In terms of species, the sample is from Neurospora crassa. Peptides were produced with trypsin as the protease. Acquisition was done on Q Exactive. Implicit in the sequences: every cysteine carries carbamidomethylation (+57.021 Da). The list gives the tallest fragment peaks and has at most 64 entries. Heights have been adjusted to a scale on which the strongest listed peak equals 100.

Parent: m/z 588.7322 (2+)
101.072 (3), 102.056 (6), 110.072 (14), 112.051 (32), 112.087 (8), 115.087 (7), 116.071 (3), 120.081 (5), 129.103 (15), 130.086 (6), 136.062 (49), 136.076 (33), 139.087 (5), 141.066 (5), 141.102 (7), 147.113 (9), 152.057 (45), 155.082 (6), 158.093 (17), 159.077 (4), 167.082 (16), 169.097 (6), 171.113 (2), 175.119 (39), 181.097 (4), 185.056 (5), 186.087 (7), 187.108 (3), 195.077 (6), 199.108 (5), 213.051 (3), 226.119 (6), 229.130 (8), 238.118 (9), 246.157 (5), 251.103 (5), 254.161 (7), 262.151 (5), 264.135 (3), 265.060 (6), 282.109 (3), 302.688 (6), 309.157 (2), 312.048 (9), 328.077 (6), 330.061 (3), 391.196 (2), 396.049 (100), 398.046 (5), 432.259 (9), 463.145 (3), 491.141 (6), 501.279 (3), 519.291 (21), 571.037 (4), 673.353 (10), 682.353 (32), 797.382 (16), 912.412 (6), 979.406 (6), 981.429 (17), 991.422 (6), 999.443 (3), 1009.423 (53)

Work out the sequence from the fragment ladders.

Precursor: m/z 588.7322; charge: 2+; neutral mass: 1175.450 Da.

y fragments, read from the C-terminus, starting with one water and one proton (19.018):
y1 175.119: +156.101 = R
y2 246.157: +71.038 = A
y4 432.259: +186.102 = a gap that could be S + V
y5 519.291: +87.032 = S
y6 682.353: +163.062 = Y
y7 797.382: +115.029 = D
y8 912.412: +115.030 = D
Delta (MH+ - last y): 264.05 = an unassigned stretch

Sequence with mass gaps: <gap 264.05>DDYS<gap 186.102>AR.

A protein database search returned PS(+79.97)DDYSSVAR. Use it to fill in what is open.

Gap 264.05 -> PS(+79.97) (264.051)
Gap 186.102 -> SV (186.100)
The peptide's calculated mass is 1175.450 Da.

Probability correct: 0.99
Peaks accounted for: 175.119 (y1) | 246.157 (y2) | 432.259 (y4) | 519.291 (y5) | 682.353 (y6) | 797.382 (y7) | 912.412 (y8) | 265.060 (b2) | 158.093 (y1-NH3) | 229.130 (y2-NH3) | 501.279 (y5-H2O) | 981.429 (y9-H3PO4) | 167.082 (b2-H3PO4) | 282.109 (b3-H3PO4) | 112.087 (immonium R-NH3) | 136.076 (immonium Y)